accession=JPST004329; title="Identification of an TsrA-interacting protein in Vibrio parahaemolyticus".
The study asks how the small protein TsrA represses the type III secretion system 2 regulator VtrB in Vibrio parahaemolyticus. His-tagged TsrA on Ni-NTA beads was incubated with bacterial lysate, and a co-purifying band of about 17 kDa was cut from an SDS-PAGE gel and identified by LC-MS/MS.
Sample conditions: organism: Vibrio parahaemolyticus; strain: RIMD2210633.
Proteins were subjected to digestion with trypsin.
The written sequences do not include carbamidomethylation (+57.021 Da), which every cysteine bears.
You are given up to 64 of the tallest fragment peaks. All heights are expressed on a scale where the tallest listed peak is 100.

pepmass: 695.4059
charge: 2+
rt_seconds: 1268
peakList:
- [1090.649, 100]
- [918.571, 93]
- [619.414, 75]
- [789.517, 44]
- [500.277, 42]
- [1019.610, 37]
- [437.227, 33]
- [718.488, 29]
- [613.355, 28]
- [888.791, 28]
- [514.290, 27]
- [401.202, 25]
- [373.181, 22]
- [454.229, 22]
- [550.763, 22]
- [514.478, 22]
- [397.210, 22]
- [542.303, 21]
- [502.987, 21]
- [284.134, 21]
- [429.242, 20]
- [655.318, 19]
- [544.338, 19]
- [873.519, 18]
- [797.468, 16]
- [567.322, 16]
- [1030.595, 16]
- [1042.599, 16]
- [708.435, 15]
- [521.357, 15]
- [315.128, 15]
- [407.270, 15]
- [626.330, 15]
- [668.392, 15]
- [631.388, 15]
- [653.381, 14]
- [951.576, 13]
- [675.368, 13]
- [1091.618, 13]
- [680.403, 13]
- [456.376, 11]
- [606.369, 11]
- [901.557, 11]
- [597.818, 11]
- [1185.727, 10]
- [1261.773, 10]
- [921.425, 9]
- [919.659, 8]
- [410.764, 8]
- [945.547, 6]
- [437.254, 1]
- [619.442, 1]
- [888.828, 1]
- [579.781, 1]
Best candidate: EGIATEAVVLLFK
Match probability: 99%
Lower-ranked matches: -
Mods: none
Elemental formula: C65H108N14O19
Mass error: +4.1 ppm
Matched intensity: 40%
Bond coverage: 7 of 12
Precursor neutral mass: 1388.797 Da
Order not fixed by the main ion series: E1-I3, V9-L10, L11-K13
What each peak is:
ion	m/z
y3	407.270
y5	619.414
y6	718.488
y7	789.517
y8	918.571
y9	1019.610
y10	1090.649
y8-NH3	901.557
y11-H2O	1185.727
b5-H2O	454.229
int TEAV	401.202